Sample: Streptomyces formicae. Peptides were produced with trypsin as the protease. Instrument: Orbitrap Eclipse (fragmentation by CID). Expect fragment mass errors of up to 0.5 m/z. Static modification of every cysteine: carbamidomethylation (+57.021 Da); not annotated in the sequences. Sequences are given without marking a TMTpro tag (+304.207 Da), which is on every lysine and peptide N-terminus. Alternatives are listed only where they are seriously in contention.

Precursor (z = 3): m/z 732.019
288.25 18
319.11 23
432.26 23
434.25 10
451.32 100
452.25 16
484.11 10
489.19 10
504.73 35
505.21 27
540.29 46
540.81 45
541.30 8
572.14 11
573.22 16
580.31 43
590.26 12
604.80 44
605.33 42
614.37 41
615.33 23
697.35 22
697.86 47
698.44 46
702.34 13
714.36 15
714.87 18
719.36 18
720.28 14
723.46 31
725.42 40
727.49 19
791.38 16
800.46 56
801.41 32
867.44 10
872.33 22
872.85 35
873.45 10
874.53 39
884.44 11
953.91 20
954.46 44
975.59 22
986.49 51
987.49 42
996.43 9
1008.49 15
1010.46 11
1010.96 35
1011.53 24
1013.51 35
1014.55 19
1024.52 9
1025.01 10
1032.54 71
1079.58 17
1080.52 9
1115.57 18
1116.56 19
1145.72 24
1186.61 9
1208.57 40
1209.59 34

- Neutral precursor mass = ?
  2193.035 Da, found by subtracting 1.00728 from the m/z and multiplying the difference by 3.

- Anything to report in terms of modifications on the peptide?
  No.

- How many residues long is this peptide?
  Residue count: 16.

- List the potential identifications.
  1. ESGFPDAAEWADYYLR, 99%

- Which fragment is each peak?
  288.25 -> y2+; 451.32 -> y3+; 614.37 -> y4+; 800.46 -> y6+; 986.49 -> y7+; 1115.57 -> y8+; 1186.61 -> y9+; 434.25 -> b1+; 725.42 -> b4+; 1008.49 -> b7+; 1079.58 -> b8+; 540.29 -> b8++; 1208.57 -> b9+; 604.80 -> b9++; 697.86 -> b10++; 872.85 -> b13++; 953.91 -> b14++; 1010.96 -> b15++; 452.25 -> y3+ M+1; 801.41 -> y6+ M+1; 1080.52 -> b8+ M+1; 1209.59 -> b9+ M+1

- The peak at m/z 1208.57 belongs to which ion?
  The ion b9+ accounts for m/z 1208.57: the first 9 residues (ESGFPDAAE), charge 1+.